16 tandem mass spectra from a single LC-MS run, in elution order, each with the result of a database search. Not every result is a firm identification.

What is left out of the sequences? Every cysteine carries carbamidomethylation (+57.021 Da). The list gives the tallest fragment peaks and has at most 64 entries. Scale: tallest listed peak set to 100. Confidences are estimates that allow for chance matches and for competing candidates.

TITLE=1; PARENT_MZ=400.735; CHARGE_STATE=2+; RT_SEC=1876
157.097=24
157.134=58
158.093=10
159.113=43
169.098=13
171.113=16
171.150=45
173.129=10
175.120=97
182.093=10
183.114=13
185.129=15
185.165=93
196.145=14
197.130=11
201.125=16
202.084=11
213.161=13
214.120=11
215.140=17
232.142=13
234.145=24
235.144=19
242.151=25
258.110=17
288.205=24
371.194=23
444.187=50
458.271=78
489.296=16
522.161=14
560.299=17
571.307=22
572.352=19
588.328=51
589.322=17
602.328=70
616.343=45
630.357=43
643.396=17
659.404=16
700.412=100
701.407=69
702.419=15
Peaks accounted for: -
Best hit: unknown

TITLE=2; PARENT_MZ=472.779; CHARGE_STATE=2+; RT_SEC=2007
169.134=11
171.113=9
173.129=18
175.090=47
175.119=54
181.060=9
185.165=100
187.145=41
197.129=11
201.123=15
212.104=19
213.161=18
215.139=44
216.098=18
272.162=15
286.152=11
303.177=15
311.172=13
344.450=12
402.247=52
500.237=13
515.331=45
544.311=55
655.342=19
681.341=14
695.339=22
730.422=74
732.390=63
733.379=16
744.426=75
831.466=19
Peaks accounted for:
y_1: 175.12
a_2: 187.15
b_2-H2O: 197.13
b_2: 215.14
y_2-NH3: 286.15
y_2: 303.18
y_3: 402.25
y_4: 515.33
y_6: 730.42
y_7: 831.47
Best hit: LTSQIVQR
Reliability: good
Other possibilities: none found

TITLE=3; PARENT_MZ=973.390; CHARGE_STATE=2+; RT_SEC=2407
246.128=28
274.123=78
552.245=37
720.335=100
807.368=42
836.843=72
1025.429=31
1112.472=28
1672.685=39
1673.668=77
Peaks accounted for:
a_2: 246.13
b_2: 274.12
y_5: 552.25
y_7: 720.34
y_8: 807.37
y_16 2+: 836.84
y_11: 1112.47
Best hit: LCPTDSCSMSSPAGCTSK
Reliability: good
Other possibilities: none found

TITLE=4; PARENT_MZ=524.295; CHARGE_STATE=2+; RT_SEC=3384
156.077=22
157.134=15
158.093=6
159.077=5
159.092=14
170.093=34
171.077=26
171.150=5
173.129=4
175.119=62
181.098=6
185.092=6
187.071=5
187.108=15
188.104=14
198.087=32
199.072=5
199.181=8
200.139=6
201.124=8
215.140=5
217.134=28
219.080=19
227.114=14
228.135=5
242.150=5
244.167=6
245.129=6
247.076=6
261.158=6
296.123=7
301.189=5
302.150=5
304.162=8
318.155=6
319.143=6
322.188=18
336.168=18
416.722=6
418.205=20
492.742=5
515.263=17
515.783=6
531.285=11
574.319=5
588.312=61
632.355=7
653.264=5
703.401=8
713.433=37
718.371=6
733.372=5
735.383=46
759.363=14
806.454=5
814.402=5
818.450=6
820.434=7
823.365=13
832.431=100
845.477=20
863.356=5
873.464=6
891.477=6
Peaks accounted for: -
Best hit: unknown

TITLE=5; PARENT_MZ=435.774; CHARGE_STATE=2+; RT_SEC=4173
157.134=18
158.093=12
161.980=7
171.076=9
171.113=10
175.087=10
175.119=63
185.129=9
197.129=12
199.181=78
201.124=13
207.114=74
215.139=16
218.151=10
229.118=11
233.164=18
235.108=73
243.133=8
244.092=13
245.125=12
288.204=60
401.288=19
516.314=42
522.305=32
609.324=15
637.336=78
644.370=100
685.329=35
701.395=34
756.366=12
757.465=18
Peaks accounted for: -
Best hit: no confident match

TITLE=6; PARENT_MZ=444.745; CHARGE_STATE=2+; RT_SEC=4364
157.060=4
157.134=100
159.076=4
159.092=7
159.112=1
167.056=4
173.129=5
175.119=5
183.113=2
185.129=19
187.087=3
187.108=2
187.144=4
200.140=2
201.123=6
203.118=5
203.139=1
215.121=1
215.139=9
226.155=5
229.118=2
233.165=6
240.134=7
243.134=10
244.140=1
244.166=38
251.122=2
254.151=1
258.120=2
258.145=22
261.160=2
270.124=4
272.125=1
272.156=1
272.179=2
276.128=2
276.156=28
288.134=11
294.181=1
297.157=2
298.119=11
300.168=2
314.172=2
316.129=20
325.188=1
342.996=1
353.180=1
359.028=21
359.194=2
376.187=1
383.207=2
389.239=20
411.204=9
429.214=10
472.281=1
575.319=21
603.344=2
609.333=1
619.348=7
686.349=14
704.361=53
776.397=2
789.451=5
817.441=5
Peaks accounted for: -
Best hit: none found

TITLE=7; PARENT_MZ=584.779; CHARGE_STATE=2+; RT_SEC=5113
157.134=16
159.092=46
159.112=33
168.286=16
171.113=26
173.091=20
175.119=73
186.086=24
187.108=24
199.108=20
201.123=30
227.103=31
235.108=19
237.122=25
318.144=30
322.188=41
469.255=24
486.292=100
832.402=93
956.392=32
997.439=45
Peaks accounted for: -
Best hit: unassigned

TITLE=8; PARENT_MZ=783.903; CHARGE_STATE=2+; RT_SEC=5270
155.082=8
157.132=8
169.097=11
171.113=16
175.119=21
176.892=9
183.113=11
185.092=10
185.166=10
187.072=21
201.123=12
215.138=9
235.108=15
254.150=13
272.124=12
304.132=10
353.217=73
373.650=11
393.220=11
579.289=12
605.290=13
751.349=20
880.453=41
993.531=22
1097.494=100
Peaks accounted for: -
Best hit: unknown

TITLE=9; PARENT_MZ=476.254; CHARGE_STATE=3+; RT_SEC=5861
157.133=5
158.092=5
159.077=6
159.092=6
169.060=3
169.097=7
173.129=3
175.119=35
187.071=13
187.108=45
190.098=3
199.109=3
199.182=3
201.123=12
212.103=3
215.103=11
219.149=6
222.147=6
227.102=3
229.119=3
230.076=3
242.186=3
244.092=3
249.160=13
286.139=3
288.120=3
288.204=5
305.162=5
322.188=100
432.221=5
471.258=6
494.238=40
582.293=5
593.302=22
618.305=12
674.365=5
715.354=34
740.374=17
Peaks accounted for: -
Best hit: no confident match

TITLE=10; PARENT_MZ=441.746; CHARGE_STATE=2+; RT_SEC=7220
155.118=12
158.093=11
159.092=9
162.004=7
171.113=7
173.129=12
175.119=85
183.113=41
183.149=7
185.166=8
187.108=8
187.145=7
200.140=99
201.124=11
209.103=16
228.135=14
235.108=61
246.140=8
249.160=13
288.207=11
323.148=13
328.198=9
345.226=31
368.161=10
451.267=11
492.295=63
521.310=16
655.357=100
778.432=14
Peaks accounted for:
y_1-NH3: 158.09
int(GI): 171.11
y_1: 175.12
a_2: 200.14
b_2: 228.14
y_2: 288.21
y_3-NH3: 328.20
y_3: 345.23
int(YFG): 368.16
y_4: 492.30
y_5: 655.36
Best hit: NLYFGIR
Reliability: good
Other possibilities: none found

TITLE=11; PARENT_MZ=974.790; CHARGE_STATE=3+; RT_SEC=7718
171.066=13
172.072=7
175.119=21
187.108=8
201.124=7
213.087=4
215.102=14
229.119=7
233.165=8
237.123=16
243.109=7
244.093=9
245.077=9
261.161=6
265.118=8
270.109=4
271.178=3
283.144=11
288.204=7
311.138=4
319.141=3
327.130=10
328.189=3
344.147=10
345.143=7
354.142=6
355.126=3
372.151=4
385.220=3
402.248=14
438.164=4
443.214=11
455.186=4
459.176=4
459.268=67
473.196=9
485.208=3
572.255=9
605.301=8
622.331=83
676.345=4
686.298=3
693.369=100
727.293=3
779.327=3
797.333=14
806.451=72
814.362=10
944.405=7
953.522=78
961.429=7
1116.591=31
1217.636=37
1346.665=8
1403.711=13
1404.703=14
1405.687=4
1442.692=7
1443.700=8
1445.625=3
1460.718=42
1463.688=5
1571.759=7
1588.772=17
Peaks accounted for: -
Best hit: no reliable match

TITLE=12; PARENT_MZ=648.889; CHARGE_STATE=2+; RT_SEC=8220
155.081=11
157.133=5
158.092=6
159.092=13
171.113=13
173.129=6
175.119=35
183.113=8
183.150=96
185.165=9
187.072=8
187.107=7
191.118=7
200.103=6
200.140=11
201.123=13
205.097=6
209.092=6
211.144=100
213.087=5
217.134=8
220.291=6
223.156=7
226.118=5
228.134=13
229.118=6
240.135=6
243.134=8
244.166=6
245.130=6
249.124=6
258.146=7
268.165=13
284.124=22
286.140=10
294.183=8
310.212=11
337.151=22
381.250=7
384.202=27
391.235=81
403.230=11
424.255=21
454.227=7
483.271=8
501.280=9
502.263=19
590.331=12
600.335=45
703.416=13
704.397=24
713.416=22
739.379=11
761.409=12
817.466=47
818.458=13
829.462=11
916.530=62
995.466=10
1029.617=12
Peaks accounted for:
y_1-NH3: 158.09
b_2: 171.11
y_1: 175.12
b_3: 268.17
int(PIV): 310.21
b_4: 381.25
y_6: 704.40
y_7: 817.47
y_8: 916.53
y_9: 1029.62
Best hit: GIPIVLACGKLR
Reliability: fair
Other possibilities: none found

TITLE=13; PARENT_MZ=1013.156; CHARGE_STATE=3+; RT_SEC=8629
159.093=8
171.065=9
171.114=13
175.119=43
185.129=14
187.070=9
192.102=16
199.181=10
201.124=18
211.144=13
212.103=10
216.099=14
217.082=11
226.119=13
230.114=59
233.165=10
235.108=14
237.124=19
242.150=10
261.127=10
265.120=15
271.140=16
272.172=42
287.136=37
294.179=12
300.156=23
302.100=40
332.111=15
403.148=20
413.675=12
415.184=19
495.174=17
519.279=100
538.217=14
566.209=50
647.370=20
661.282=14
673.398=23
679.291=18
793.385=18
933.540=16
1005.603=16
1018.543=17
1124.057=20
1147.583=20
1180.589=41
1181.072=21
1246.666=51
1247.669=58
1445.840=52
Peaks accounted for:
y_3-H2O 2+: 159.09
a_2: 237.12
b_2: 265.12
int(DAI): 300.16
int(DDA): 302.10
int(TDD): 332.11
int(TDDA): 403.15
int(DDAI): 415.18
b_4: 495.17
y_5: 519.28
a_5: 538.22
b_5: 566.21
y_6: 647.37
b_6-H2O: 661.28
b_6: 679.29
y_10: 1018.54
y_11: 1147.58
y_12: 1246.67
y_12 isotope: 1247.67
Best hit: YTDDAIIADFSYDTTVVEGNTVKPSSTK
Reliability: good
Other possibilities: none found

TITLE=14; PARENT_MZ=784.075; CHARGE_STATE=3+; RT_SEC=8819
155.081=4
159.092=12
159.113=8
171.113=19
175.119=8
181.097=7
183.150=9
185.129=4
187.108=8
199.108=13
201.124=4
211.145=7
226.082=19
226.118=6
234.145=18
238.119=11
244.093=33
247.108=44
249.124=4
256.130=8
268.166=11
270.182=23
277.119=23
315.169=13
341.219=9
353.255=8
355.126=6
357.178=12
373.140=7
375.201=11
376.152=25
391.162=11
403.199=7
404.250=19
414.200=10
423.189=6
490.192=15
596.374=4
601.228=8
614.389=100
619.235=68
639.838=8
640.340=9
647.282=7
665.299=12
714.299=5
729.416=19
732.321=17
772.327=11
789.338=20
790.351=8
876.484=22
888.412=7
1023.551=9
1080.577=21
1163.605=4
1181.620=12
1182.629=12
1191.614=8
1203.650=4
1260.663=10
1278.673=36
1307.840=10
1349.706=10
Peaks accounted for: -
Best hit: unassigned

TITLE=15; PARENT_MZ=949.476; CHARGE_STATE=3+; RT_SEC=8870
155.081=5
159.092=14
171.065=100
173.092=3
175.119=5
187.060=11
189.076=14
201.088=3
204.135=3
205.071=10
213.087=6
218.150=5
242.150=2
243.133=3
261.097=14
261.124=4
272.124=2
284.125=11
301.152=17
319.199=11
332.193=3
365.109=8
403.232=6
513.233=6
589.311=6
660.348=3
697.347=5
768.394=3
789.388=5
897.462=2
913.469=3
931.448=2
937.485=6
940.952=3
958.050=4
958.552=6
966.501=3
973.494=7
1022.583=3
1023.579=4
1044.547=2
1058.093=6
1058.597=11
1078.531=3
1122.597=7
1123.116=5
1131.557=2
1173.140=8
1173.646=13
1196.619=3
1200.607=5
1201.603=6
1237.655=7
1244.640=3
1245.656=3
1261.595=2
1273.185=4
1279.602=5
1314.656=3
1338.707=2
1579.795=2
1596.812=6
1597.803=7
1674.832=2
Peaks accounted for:
immonium W: 159.09
y_2: 204.14
y_3: 332.19
y_4: 403.23
y_5: 589.31
y_6: 660.35
y_7: 789.39
y_10: 1044.55
y_12: 1244.64
Best hit: SAM(+15.99)LESVGLDEAVVNAEAAALEAWAQGK
Reliability: good
Other possibilities: none found

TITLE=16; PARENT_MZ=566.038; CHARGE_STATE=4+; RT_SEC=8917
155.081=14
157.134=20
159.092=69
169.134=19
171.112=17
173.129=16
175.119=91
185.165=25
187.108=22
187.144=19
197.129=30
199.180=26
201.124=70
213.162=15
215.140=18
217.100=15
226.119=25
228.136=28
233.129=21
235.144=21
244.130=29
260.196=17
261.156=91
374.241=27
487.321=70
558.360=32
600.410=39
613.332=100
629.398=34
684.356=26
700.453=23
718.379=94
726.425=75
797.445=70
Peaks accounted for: -
Best hit: unassigned

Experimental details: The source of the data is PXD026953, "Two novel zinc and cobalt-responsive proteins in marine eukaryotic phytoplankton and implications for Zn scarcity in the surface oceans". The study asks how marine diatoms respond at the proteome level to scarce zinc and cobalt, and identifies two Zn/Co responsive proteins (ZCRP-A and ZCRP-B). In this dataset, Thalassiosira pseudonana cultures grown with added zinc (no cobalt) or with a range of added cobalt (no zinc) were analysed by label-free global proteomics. Conditions of this sample: organism: Thalassiosira pseudonana; strain: CCMP1335; material: whole cells; treatment: cobalt added (no zinc); time: log phase; medium: EDTA-buffered trace metal seawater medium. The digestion used trypsin. The spectra were recorded on Q Exactive.